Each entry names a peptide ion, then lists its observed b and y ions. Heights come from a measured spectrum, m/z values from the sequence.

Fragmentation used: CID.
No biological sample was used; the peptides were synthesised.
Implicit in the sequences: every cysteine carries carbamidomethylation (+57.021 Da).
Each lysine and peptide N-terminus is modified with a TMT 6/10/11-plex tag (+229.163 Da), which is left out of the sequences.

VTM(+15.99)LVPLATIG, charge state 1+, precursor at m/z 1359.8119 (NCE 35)
430.286	6	b2
571.345	4	y6
577.322	12	b3
690.406	34	b4
789.474	100	b5
886.527	2	b6
999.611	23	b7
1070.648	37	b8
1171.696	23	b9
1284.780	18	b10

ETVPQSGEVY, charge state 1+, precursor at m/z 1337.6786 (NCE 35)
460.260	27	b2
554.246	1	y5
559.329	90	b3
656.382	3	b4
779.357	71	y7
784.440	23	b5
871.472	15	b6
878.425	4	y8
928.494	11	b7
979.473	1	y9
1057.536	100	b8
1156.605	100	b9

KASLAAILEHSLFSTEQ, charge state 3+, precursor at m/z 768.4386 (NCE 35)
276.119	2	y2
377.167	3	y3
429.794	2	b4++
464.199	7	y4
465.313	9	b5++
500.831	10	b6++
557.373	12	b7++
611.267	10	y5
613.915	44	b8++
658.465	3	b2
678.437	20	b9++
724.351	3	y6
745.497	1	b3
746.966	11	b10++
790.482	17	b11++
811.383	2	y7
847.024	39	b12++
920.558	100	b13++
948.442	3	y8
964.074	25	b14++
1000.656	2	b6
1014.598	5	b15++
1077.485	3	y9
1079.120	60	b16++
1113.740	2	b7
1190.569	2	y10
1355.866	3	b9

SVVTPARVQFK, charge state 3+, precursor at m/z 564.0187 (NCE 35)
188.642	4	y1++
317.202	44	b1
326.205	2	y3++
375.739	4	y4++
376.276	58	y1
416.271	33	b2
453.790	9	y5++
470.793	85	b7++
489.308	4	y6++
515.339	49	b3
520.327	11	b8++
523.344	78	y2
537.835	47	y7++
584.356	11	b9++
588.359	47	y8++
616.387	100	b4
637.893	95	y9++
651.403	56	y3
657.890	20	b10++
687.427	95	y10++
750.471	73	y4
784.477	18	b6
1074.662	5	y7
1175.710	4	y8

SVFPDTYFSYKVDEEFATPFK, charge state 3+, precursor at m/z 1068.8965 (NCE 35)
317.202	5	b1
376.276	17	y1
416.271	28	b2
523.344	3	y2
563.339	25	b3
599.321	2	y8++
620.397	47	y3
656.835	1	y9++
660.392	2	b4
706.369	1	y10++
721.445	19	y4
775.419	56	b5
792.482	13	y5
876.466	7	b6
884.998	8	y11++
897.479	31	b11++
939.550	22	y6
947.014	14	b12++
966.530	10	y12++
1004.527	100	b13++
1010.046	14	y13++
1039.530	12	b7
1083.580	5	y14++
1133.570	30	b15++
1165.111	3	y15++
1186.598	6	b8
1197.635	33	y8
1207.104	22	b16++
1215.635	42	y16++
1242.622	32	b17++
1273.149	5	y17++
1273.630	6	b9
1293.146	14	b18++
1312.662	17	y9
1321.675	47	y18++
1341.673	3	b19++
1395.209	11	y19++
1411.731	9	y10
1415.207	5	b20++
1436.694	3	b10
1444.744	7	y20++
1793.951	4	b11

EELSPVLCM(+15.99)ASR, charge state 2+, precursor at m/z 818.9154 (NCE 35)
262.151	3	y2
333.188	3	y3
359.213	38	b1
377.173	3	y6++
475.233	7	y8++
480.223	3	y4
488.255	81	b2
518.749	3	y9++
601.339	68	b3
639.813	3	y11++
640.254	14	y5
688.371	100	b4
753.338	12	y6
785.424	11	b5
852.407	4	y7
884.493	40	b6
949.459	60	y8
997.577	46	b7
1036.491	41	y9
1149.575	52	y10
1157.607	17	b8
1278.618	28	y11
1304.643	5	b9
1375.680	7	b10
1462.712	13	b11

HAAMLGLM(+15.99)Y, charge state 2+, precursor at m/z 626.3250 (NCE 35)
329.117	18	y2
367.229	2	b1
377.218	2	b5++
405.728	24	b6++
438.266	2	b2
442.201	3	y3
462.270	35	b7++
499.222	6	y4
509.303	7	b3
535.788	100	b8++
612.306	8	y5
640.344	11	b4
743.347	3	y6
753.428	26	b5
810.449	11	b6
814.384	1	y7
923.533	33	b7

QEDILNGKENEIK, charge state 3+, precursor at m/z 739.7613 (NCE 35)
358.229	11	b1
376.276	23	y1
487.271	13	b2
489.360	20	y2
602.298	71	b3
609.877	6	y6++
618.402	6	y3
638.387	22	y7++
678.898	19	b8++
695.409	21	y8++
715.382	17	b4
732.445	10	y4
743.419	4	b9++
751.951	15	y9++
800.441	23	b10++
808.493	100	y10++
828.466	11	b5
861.488	10	y5
864.962	50	b11++
866.006	37	y11++
921.504	31	b12++
930.528	35	y12++
942.509	10	b6
999.531	5	b7
1275.767	2	y7
1389.810	1	y8
1485.831	1	b9